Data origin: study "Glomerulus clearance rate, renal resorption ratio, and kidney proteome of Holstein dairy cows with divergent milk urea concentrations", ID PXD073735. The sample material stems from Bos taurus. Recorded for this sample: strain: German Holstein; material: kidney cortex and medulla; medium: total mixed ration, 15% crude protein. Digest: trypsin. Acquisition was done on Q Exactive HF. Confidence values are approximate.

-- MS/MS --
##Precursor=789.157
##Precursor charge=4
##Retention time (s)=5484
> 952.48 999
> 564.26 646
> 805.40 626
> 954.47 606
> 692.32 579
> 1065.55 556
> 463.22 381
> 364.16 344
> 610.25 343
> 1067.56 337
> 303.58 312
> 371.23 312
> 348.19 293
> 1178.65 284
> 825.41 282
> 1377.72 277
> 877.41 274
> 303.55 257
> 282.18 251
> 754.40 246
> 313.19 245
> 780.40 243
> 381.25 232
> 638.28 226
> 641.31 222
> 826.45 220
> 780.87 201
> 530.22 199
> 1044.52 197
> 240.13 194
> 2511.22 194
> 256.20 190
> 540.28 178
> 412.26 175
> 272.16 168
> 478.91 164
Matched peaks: [(348.19, "y3 +SNK"), (564.26, "y5 +SE"), (692.32, "y6 +Q"), (805.40, "y7 +L"), (952.48, "y8 +F"), (1065.55, "y9 +L"), (1178.65, "y10 +L"), (1377.72, "y12 +AQ"), (364.16, "b3 +IVC(+47.98)"), (463.22, "b4 +V"), (610.25, "b5 +M(+15.99)"), (877.41, "b8 +GPI"), (272.16, "int. ASL"), (313.19, "int. IAQ"), (371.23, "int. VASL")]
Possible peptides:
1) IVC(+47.98)VM(+15.99)GPIDDSVASLVIAQLLFLQSESNK [unlikely]
Measured neutral mass: 3152.599 Da